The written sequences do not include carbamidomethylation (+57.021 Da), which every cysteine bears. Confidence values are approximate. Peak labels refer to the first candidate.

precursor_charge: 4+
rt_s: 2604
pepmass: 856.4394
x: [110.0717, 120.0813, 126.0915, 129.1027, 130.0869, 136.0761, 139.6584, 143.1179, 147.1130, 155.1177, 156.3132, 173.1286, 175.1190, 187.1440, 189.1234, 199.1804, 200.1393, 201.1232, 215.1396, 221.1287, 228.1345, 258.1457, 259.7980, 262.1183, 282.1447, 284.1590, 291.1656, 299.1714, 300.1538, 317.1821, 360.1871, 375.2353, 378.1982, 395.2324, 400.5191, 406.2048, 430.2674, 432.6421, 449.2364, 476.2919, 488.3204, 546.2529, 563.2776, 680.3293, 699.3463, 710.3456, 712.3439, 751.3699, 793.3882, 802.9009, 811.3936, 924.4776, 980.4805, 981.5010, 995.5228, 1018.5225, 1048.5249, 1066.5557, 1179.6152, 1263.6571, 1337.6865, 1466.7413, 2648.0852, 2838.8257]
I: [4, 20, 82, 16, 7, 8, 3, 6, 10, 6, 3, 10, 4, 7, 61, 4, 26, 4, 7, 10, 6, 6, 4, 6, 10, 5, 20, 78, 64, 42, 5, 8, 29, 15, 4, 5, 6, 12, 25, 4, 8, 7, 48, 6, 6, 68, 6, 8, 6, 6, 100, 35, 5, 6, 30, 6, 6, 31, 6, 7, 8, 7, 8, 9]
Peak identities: y1 +K = 147.11, y3 +GS = 291.17, y4 +S = 378.20, y5 +A = 449.24, y6 +N = 563.28, y6²⁺ = 282.14, y7 +F = 710.35, y8 +T = 811.39, y8²⁺ = 406.20, y9 +I = 924.48, y10 +A = 995.52, y11 +A = 1066.56, y12 +L = 1179.62, y14 +GT = 1337.69, y15 +E = 1466.74, y1-H2O = 129.10, y1-NH3 = 130.09, y4-H2O = 360.19, y6-NH3 = 546.25, y8-H2O = 793.39, y11-H2O = 1048.52, y13-NH3 = 1263.66, internal SL-CO = 173.13, internal TI-CO = 187.14, internal SL = 201.12, internal TI = 215.14, internal FN = 262.12, internal SLKT = 430.27, H immonium = 110.07, F immonium = 120.08, Y immonium = 136.08
Putative peptide: IVLYDGNSLKTVCTIAAHEGTLAAITFNASGSK [very likely]
Modified residues: only the fixed ones
Formula: C150H244N40O49S
Bonds covered: 13 of 32
Protein's organism: Homo sapiens
Neutral mass: 3421.728 Da
Order not shown by the fragments: I1-H18, G20-T21, G31-S32

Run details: Sample source (organism): Homo sapiens. The fragments were produced by HCD.